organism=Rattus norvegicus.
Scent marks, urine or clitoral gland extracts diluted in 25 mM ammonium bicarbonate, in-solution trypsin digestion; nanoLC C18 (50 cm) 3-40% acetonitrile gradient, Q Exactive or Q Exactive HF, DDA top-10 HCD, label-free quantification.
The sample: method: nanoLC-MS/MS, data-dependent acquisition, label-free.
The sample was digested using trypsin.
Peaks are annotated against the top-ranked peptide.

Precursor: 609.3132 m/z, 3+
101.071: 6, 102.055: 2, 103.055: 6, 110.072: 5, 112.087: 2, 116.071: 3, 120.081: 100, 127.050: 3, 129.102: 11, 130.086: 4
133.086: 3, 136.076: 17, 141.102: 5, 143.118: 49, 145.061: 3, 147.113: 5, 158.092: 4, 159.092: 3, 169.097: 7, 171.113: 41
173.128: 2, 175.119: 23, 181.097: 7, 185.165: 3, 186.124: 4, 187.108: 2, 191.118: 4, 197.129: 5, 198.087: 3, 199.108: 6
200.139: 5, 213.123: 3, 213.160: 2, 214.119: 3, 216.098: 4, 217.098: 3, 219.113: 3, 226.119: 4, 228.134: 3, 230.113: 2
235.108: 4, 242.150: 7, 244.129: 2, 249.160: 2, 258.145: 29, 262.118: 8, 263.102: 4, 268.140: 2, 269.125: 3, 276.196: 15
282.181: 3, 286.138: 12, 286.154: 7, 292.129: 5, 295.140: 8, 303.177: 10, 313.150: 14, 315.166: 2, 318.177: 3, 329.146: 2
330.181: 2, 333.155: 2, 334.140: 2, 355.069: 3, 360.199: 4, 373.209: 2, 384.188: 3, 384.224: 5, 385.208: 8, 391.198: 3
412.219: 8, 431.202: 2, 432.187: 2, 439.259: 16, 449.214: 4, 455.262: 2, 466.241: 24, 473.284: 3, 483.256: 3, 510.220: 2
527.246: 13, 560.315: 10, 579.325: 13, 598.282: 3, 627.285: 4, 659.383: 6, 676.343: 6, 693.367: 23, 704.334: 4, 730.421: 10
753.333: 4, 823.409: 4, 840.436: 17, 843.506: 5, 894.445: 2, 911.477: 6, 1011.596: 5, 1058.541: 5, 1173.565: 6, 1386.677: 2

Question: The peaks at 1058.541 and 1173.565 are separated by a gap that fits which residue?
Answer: It works out to 115.024, which fits aspartate (D) (residue mass 115.027).

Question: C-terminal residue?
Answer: Arginine, symbol R.

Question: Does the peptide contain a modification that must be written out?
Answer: No modifications to list.

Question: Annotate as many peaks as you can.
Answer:
| m/z | ion |
|---|---|
| 175.12 | y1 +R |
| 303.18 | y2 +Q |
| 466.24 | y3 +Y |
| 579.33 | y4 +L |
| 693.37 | y5 +N |
| 840.44 | y6 +F |
| 911.48 | y7 +A |
| 1058.54 | y8 +F |
| 1173.57 | y9 +D |
| 1386.68 | y11 +NV |
| 171.11 | b2 +GL |
| 242.15 | b3 +A |
| 158.09 | y1-NH3 |
| 286.15 | y2-NH3 |
| 449.21 | y3-NH3 |
| 676.34 | y5-NH3 |
| 823.41 | y6-NH3 |
| 894.45 | y7-NH3 |
| 143.12 | a2 |
| 141.10 | AP-CO internal |
| 169.10 | AP internal |
| 181.10 | PT-H2O internal |
| 186.12 | NV-CO internal |
| 191.12 | FA-CO internal |
| 198.09 | TN-H2O internal |
| 199.11 | PT internal |
| 200.14 | NL-CO internal |
| 214.12 | NV internal |
| 216.10 | TN internal |
| 219.11 | FA internal |
| 228.13 | NL internal |
| 235.11 | DF-CO internal |
| 262.12 | FN internal |
| 263.10 | DF internal |
| 282.18 | LAP internal |
| 292.13 | YQ internal |
| 295.14 | PTN-H2O internal |
| 313.15 | PTN internal |
| 315.17 | TNV internal |
| 329.15 | NVD internal |
| 333.16 | AFN internal |
| 334.14 | DFA internal |
| 384.19 | APTN internal |
| 391.20 | NLY internal |
| 412.22 | PTNV internal |
| 527.25 | PTNVD internal |
| 101.07 | Imm-Q |
| 112.09 | Imm-R-NH3 |
| 120.08 | Imm-F |
| 136.08 | Imm-Y |

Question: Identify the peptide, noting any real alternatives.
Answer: {"GLAPTNVDFAFNLYQR": "confident, 99%"}

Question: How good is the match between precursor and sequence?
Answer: The deviation from the calculated m/z of 609.3126 is +1.0 ppm.

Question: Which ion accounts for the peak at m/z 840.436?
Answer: The ion observed at m/z 840.436 is y6. It represents the last 6 residues (FNLYQR), charge 1+.

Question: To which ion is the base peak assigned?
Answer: m/z 120.081 is assigned as Imm-F, that is, the immonium ion of phenylalanine.